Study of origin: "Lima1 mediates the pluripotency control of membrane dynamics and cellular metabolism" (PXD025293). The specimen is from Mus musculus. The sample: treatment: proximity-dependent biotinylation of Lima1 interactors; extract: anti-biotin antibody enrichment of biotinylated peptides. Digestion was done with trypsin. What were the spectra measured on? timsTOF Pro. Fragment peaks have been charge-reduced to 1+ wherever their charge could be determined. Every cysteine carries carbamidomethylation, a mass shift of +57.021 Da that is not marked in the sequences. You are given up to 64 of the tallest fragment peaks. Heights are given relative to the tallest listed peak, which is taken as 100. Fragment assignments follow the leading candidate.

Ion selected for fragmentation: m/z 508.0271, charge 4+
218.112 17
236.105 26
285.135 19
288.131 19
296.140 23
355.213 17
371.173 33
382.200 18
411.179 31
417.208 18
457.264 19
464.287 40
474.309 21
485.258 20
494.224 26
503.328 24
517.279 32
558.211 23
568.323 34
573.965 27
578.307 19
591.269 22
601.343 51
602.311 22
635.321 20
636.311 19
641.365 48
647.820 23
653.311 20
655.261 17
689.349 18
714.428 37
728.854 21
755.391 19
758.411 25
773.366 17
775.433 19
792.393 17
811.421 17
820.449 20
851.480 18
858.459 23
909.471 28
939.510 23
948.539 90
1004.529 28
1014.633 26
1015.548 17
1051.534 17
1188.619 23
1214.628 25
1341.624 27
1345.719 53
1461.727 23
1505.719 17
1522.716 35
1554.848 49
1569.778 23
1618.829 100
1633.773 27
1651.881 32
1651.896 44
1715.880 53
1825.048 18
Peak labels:
y4 464.287
y5 601.343
y6 714.428
y7 851.480
y8 948.539
y11 1345.719
y13 1618.829
y14 1715.880
y14-CH4SO 1651.881
internal-PCL 371.173
internal-CLH 411.179
internal-PHLH 485.258
internal-CLHM[Oxidation] 558.211
internal-PHLHFG 689.349
Proposed sequence: LLSPCLHM[Oxidation]LPHLHFGLK (90%)
Modified residues: oxidation on M8
Precursor error: -0.4 ppm
Matched intensity: 34%
Bond coverage: 8 of 16
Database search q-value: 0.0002
Source protein: Lysine--tRNA ligase (Kars1, Q99MN1)
Residues: 203-219
Precursor neutral mass: 2028.079 Da
Cleavage: one end was not made by the enzyme
Stretches of unproven order: L1-S3, C5-L6, H7-L9, F14-K17